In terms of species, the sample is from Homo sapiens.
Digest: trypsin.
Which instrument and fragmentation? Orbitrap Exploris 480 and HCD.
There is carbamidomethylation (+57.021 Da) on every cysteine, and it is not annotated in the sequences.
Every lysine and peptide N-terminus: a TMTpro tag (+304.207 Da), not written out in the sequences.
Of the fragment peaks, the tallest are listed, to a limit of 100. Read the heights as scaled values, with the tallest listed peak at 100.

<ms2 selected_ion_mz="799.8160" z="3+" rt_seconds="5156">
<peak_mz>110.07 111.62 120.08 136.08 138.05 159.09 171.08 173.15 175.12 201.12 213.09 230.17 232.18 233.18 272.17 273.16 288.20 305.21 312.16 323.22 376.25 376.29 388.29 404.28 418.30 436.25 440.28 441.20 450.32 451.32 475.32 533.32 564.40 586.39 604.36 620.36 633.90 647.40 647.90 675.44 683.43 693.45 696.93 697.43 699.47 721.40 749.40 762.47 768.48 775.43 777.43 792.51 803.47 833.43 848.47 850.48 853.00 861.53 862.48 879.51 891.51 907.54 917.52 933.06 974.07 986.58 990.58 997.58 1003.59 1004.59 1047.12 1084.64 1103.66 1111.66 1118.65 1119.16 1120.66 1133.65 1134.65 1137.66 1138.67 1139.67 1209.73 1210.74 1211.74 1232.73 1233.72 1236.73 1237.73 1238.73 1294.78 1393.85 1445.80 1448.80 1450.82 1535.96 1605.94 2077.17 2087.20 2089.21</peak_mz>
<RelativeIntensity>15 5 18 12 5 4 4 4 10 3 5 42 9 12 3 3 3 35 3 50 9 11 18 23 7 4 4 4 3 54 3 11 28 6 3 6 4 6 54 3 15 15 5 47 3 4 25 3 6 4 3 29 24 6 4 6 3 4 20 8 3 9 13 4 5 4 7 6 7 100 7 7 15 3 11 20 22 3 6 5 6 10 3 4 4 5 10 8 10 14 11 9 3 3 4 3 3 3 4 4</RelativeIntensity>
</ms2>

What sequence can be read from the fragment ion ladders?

Precursor (3+) at m/z 799.8160: neutral mass 2396.426 Da.

The y-ion series, read from the C-terminus, with a start of 19.018 (water plus a proton):
y1 451.32: +432.30 = K(+304.21)
y2 564.40: +113.08 = L/I
y3 693.45: +129.05 = E
y4 792.51: +99.06 = V
y5 907.54: +115.03 = D
y6 1004.59: +97.05 = P
y7 1103.66: +99.07 = V
y8 1535.96: +432.30 = K(+304.21)
From the final y ion to the full peptide (MH+): 861.47 = a stretch of undetermined residues

Beginning at a proton (1.007), read the b ions from the N-terminus:
b1 404.28: +403.27 = V with the terminal +304.21
b2 533.32: +129.04 = E
b3 620.36: +87.04 = S
b4 749.40: +129.04 = E
b5 862.48: +113.08 = L/I
b6 1294.78: +432.30 = K(+304.21)
b7 1393.85: +99.07 = V
b9 1605.94: +212.09 = a gap, perhaps D + P

Answer: the peptide is VESEIKVPDVELK, with calculated mass 2396.435 Da. The steps do not tell L from I, so the letters chosen there are not shown by the ladders.

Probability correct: 99%
Assigned peaks: 213.09 [internal PD], 305.21 [intact tag], 312.16 [internal VPD], 376.29 [a1], 404.28 [b1], 441.20 [internal PDVE], 451.32 [y1], 533.32 [b2], 564.40 [y2], 620.36 [b3], 647.90 [b6²⁺], 675.44 [y3-H2O], 693.45 [y3], 697.43 [b7²⁺], 721.40 [a4], 749.40 [b4], 762.47 [internal SEIK], 768.48 [y8²⁺], 792.51 [y4], 803.47 [b9²⁺], 853.00 [b10²⁺], 862.48 [b5], 907.54 [y5], 917.52 [b11²⁺], 933.06 [y11²⁺], 974.07 [b12²⁺], 986.58 [y6-H2O], 997.58 [y12²⁺], 1004.59 [y6], 1103.66 [y7], 1294.78 [b6], 1393.85 [b7], 1535.96 [y8], 1605.94 [b9]